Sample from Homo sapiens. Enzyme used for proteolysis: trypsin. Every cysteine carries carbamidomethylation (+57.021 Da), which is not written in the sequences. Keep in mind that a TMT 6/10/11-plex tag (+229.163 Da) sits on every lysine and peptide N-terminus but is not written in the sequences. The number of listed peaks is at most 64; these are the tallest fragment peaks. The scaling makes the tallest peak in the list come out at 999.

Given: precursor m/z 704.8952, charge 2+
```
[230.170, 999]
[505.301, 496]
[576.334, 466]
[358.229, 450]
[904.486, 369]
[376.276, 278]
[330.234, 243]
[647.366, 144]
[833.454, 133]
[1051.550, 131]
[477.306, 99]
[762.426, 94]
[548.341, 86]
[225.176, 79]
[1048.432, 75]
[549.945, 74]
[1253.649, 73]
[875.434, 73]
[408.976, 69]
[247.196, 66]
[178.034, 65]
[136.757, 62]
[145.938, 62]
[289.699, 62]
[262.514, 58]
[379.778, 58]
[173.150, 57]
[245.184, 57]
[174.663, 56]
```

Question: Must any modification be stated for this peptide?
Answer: No, none.

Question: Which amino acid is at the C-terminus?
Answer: Lysine, symbol K.

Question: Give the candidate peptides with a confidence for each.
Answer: QFAAQEEK
Confidence in the match: 99%

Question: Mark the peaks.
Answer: 230.170 [whole tag], 505.301 [b2], 576.334 [b3], 358.229 [b1], 904.486 [b6], 376.276 [y1], 330.234 [a1], 647.366 [b4], 833.454 [y5], 1051.550 [y7], 477.306 [a2], 762.426 [y4], 548.341 [a3]

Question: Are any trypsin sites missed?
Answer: Zero missed sites.

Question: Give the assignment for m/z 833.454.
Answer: m/z 833.454 is labelled y5, which refers to the last 5 residues (AQEEK), charge 1+.